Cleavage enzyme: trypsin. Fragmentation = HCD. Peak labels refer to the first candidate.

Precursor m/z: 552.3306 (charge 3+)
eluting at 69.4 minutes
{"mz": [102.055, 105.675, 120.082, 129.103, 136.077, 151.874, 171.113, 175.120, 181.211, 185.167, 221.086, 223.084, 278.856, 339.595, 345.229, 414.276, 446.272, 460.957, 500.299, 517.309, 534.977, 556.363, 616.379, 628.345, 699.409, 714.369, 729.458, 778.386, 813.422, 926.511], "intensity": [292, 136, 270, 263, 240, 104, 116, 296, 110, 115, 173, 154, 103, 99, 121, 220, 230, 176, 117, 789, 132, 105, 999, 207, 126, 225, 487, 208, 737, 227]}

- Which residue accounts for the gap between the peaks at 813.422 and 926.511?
  Delta = 113.089; match: leucine or isoleucine (L/I) (residue mass 113.084).

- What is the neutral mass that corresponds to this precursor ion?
  Multiplying (m/z − 1.00728) by 3 gives a neutral mass of 1653.970 Da.

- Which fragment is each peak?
  175.12: y1, 345.23: y3, 446.27: y4, 517.31: y5, 616.38: y6, 729.46: y7, 628.35: b6, 813.42: b8, 926.51: b9, 171.11: int GL

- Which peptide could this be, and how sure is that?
  * KNNTGLANILVATLGR (prob. 0.90)

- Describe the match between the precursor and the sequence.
  Error in ppm: +10.5 (calculated m/z 552.3248).

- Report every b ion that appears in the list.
  b6, b8 and b9.

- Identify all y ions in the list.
  y1, y3, y4, y5, y6 and y7.

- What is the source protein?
  Small ribosomal subunit protein mS27 (MRP13, P12686), residues 222 to 237.